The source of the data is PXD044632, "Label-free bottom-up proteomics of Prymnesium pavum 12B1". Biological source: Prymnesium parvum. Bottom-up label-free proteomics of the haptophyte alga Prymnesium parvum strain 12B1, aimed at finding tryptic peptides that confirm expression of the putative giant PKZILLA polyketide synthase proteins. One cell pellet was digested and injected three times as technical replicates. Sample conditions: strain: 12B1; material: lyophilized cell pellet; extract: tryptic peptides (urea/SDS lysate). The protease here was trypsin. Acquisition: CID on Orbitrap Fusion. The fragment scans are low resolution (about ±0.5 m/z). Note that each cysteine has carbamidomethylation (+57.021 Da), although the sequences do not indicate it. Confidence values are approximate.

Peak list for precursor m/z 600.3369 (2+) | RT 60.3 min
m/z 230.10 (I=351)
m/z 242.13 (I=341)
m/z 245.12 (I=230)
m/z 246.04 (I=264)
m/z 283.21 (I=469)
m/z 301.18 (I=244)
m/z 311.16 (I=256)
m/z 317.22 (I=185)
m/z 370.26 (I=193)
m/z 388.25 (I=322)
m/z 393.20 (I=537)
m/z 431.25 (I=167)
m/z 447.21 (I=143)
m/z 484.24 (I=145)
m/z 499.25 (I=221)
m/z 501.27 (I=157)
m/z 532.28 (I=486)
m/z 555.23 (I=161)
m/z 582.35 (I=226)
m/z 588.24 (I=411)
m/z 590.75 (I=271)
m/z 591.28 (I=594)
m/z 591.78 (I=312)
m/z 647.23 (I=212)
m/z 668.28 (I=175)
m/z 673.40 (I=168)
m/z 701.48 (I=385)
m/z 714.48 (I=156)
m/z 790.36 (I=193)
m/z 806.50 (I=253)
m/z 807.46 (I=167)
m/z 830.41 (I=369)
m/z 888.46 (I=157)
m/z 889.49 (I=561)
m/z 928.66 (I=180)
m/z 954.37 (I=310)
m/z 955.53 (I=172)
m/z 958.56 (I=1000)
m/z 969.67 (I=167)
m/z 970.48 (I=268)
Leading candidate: LQQELSLAAAR (prob. 99%)
Molecular formula: C51H90N16O17
Calculated monoisotopic mass: 1198.6670 Da
Precursor mass error: -6.4 ppm
Matched intensity: 44%
Bond coverage: 8 of 10
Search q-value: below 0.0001
Fragment annotation: y9 at 958.56; precursor-18^2 at 591.28; y6 at 588.24; y7 at 701.48; y8 at 830.41; b2 at 242.13; y4 at 388.25; b9 at 954.37; y2 at 246.04; b4 at 499.25; b3 at 370.26; y3 at 317.22; b9 iso1 at 955.53; y5 at 501.27; y5-17 at 484.24